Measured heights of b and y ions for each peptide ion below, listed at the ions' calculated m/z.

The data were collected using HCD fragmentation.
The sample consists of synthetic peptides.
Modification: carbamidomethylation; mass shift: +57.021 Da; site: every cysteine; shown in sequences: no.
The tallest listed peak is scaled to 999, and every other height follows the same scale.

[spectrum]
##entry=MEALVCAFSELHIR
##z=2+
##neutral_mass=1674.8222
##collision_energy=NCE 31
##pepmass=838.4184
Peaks
175.119 [80] (y1)
261.090 [280] (b2)
288.203 [40] (y2)
332.127 [689] (b3)
425.262 [90] (y3)
445.212 [210] (b4)
538.346 [90] (y4)
544.280 [50] (b5)
566.782 [60] (y9 2+)
616.316 [50] (y10 2+)
667.389 [60] (y5)
672.858 [20] (y11 2+)
708.377 [40] (y12 2+)
754.421 [220] (y6)
901.489 [280] (y7)
972.526 [320] (y8)
1132.557 [999] (y9)
1231.625 [460] (y10)
1344.709 [90] (y11)
1415.746 [80] (y12)

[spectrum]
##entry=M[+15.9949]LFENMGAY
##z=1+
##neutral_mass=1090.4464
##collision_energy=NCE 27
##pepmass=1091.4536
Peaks
182.081 [60] (y1)
253.118 [50] (y2)
261.127 [839] (b2)
310.140 [90] (y3)
408.195 [999] (b3)
441.180 [110] (y4)
537.238 [470] (b4)
555.223 [160] (y5)
651.281 [519] (b5)
684.266 [100] (y6)
782.321 [879] (b6)
831.334 [110] (y7)
839.343 [200] (b7)

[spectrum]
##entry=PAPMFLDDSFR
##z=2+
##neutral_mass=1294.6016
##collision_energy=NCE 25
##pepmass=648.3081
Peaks
169.097 [110] (b2)
266.150 [10] (b3)
397.190 [10] (b4)
409.219 [20] (y3)
524.246 [30] (y4)
544.259 [10] (b5)
564.263 [999] (y9 2+)
599.782 [80] (y10 2+)
639.273 [50] (y5)
752.357 [70] (y6)
899.426 [140] (y7)
1030.466 [50] (y8)
1127.519 [260] (y9)
1198.556 [30] (y10)

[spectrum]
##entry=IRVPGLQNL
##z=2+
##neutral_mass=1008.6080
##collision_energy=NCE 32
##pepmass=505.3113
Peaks
132.102 [160] (y1)
246.145 [270] (y2)
262.171 [20] (b5 2+)
270.192 [260] (b2)
318.713 [120] (b6 2+)
369.261 [300] (b3)
374.203 [40] (y3)
382.742 [110] (b7 2+)
439.764 [50] (b8 2+)
466.314 [10] (b4)
523.335 [739] (b5)
636.419 [999] (b6)
641.362 [120] (y6)
740.430 [20] (y7)
764.478 [879] (b7)
878.521 [270] (b8)
896.531 [40] (y8)

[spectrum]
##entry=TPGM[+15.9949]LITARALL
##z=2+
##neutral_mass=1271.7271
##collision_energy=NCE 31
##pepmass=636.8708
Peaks
132.102 [40] (y1)
199.108 [230] (b2)
245.186 [40] (y2)
256.129 [150] (b3)
403.165 [270] (b4)
472.324 [80] (y4)
479.263 [120] (b9 2+)
514.781 [260] (b10 2+)
516.249 [140] (b5)
543.361 [140] (y5)
571.324 [340] (b11 2+)
586.347 [999] (y11 2+)
629.333 [110] (b6)
644.409 [899] (y6)
757.493 [759] (y7)
870.577 [579] (y8)
1017.612 [110] (y9)
1028.556 [40] (b10)
1074.634 [380] (y10)

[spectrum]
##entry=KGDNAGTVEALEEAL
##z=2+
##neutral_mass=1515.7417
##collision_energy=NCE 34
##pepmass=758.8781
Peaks
132.102 [380] (y1)
203.139 [410] (y2)
301.151 [20] (b3)
332.182 [40] (y3)
372.188 [130] (b8 2+)
415.194 [20] (b4)
436.709 [270] (b9 2+)
472.228 [290] (b10 2+)
486.231 [70] (b5)
528.770 [90] (b11 2+)
543.252 [50] (b6)
593.291 [40] (b12 2+)
644.300 [140] (b7)
743.368 [240] (b8)
872.411 [509] (b9)
943.448 [999] (b10)
1056.532 [370] (b11)
1185.575 [200] (b12)
1385.654 [20] (b14)

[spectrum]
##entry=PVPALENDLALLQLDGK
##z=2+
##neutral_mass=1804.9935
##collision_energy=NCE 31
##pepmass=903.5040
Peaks
147.113 [50] (y1)
197.128 [260] (b2)
204.134 [240] (y2)
294.181 [40] (b3)
319.161 [220] (y3)
365.218 [120] (b4)
432.245 [220] (y4)
478.302 [40] (b5)
560.304 [250] (y5)
607.345 [20] (b6)
673.388 [330] (y6)
721.388 [20] (b7)
786.472 [280] (y7)
805.443 [999] (y15 2+)
836.415 [20] (b8)
854.978 [40] (y16 2+)
857.509 [310] (y8)
949.499 [30] (b9)
970.593 [200] (y9)
1020.536 [30] (b10)
1085.620 [140] (y10)
1133.620 [20] (b11)
1199.663 [280] (y11)
1328.706 [280] (y12)
1441.790 [190] (y13)
1512.827 [90] (y14)
1609.880 [220] (y15)

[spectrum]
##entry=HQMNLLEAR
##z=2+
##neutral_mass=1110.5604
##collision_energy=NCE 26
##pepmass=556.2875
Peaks
175.119 [50] (y1)
246.156 [330] (y2)
266.125 [509] (b2)
375.199 [80] (y3)
397.165 [60] (b3)
487.758 [120] (y8 2+)
488.283 [110] (y4)
511.208 [30] (b4)
601.367 [50] (y5)
624.292 [50] (b5)
715.410 [200] (y6)
737.376 [50] (b6)
846.450 [999] (y7)
866.419 [170] (b7)
937.456 [20] (b8)
974.509 [609] (y8)

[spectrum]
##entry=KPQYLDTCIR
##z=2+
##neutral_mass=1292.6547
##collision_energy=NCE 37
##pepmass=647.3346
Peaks
175.119 [300] (y1)
226.155 [200] (b2)
288.203 [60] (y2)
354.214 [80] (b3)
448.234 [80] (y3)
517.277 [30] (b4)
549.281 [959] (y4)
583.287 [120] (y9 2+)
664.308 [410] (y5)
745.388 [30] (b6)
777.392 [519] (y6)
846.436 [20] (b7)
940.456 [999] (y7)
1006.466 [20] (b8)
1068.514 [470] (y8)
1165.567 [689] (y9)

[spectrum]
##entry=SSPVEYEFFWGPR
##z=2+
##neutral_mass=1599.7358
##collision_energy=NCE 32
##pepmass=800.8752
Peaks
175.071 [40] (b2)
175.119 [30] (y1)
272.124 [90] (b3)
272.172 [80] (y2)
329.193 [290] (y3)
371.193 [60] (b4)
500.235 [40] (b5)
515.273 [190] (y4)
662.341 [240] (y5)
713.843 [180] (y11 2+)
809.409 [430] (y6)
938.452 [450] (y7)
1101.515 [769] (y8)
1230.558 [999] (y9)
1329.626 [240] (y10)
1426.679 [100] (y11)